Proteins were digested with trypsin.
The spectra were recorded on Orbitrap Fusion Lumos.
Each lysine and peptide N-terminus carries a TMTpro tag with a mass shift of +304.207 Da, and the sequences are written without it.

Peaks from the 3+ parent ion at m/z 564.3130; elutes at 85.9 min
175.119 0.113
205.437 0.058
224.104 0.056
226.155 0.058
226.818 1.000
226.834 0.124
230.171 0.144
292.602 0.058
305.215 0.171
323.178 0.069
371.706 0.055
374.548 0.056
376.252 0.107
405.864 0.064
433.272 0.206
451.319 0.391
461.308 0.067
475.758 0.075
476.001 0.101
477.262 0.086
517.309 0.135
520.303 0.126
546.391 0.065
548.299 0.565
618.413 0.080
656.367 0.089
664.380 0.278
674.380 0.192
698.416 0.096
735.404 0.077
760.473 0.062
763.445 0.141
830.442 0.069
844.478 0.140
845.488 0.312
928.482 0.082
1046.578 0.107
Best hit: N(+0.98)GAPPWVFTLAGR, probability 95%
Modified residues: deamidation on N1
Formula: C73[13C]7H120N18[15N]2O20
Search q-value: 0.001
Protein match: Tetratricopeptide repeat protein (Bd1291, Q6MNG5)
Organism: Bdellovibrio bacteriovorus
Interpreted peaks:
m/z 175.12: y1
m/z 305.22: tag ion
m/z 477.26: b2
m/z 517.31: y5
m/z 520.30: a3
m/z 548.30: b3
m/z 664.38: y6
m/z 763.45: y7
m/z 928.48: b6
m/z 1046.58: y9